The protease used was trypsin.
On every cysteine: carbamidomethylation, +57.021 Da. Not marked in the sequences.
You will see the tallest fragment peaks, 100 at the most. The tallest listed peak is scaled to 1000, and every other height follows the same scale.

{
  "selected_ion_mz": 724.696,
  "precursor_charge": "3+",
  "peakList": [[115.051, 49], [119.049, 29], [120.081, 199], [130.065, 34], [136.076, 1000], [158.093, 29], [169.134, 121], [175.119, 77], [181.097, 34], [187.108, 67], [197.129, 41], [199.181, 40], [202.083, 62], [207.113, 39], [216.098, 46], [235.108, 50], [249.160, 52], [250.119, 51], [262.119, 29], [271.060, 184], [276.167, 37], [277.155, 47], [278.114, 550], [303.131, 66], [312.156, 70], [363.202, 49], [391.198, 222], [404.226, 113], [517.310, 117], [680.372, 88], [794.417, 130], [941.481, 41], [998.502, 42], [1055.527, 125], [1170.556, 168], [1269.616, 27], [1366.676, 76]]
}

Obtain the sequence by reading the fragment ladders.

Precursor m/z 724.696 at 3+ works out to 2171.066 Da neutral mass.

y series (read from the C-terminus; start 19.018, water plus a proton):
y1 175.119: +156.101 = R
y2 276.167: +101.048 = T
y3 404.226: +128.059 = Q
y4 517.310: +113.084 = L/I
y5 680.372: +163.062 = Y
y6 794.417: +114.045 = N
y7 941.481: +147.064 = F
y8 998.502: +57.021 = G
y9 1055.527: +57.025 = G
y10 1170.556: +115.029 = D
y11 1269.616: +99.060 = V
y12 1366.676: +97.060 = P
The gap from the last y ion to the whole peptide (MH+) is 805.40, which corresponds to a gap (residues unknown)

For the b series, read from the N-terminus and start from a proton (1.007):
b ion 115.051: +114.044 = tentatively N, or G + G
b ion 278.114: +163.063 = Y
b ion 391.198: +113.084 = L/I

The complement of y 1366.676 lies 415.21 from b 391.198: a gap (residues unknown)

Together the steps give [114.044 Da]YL[415.21 Da]PVDGGFNYLQTR, with each open stretch written as its mass. Leu and Ile weigh the same, so both are written L.

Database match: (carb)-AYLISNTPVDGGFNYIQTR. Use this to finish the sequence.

114.044 = (carb)-A (calculated 114.043)
415.21 = ISNT (calculated 415.207)
Peptide mass: 2171.065 Da (calculated).

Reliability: 85%
Labelled peaks: 136.08 -> Imm-Y; 278.11 -> b2; 391.20 -> b3; 120.08 -> Imm-F; 1170.56 -> y10; 794.42 -> y6; 1055.53 -> y9; 169.13 -> internal PV-28; 517.31 -> y4; 404.23 -> y3; 680.37 -> y5; 175.12 -> y1; 1366.68 -> y12; 312.16 -> internal PVD; 303.13 -> internal SNT; 202.08 -> internal SN; 249.16 -> internal YL-28; 250.12 -> a2; 115.05 -> b1; 363.20 -> a3; 277.16 -> internal YL; 216.10 -> internal NT; 998.50 -> y8; 941.48 -> y7; 197.13 -> internal PV; 276.17 -> y2; 262.12 -> internal FN; 158.09 -> y1-17; 1269.62 -> y11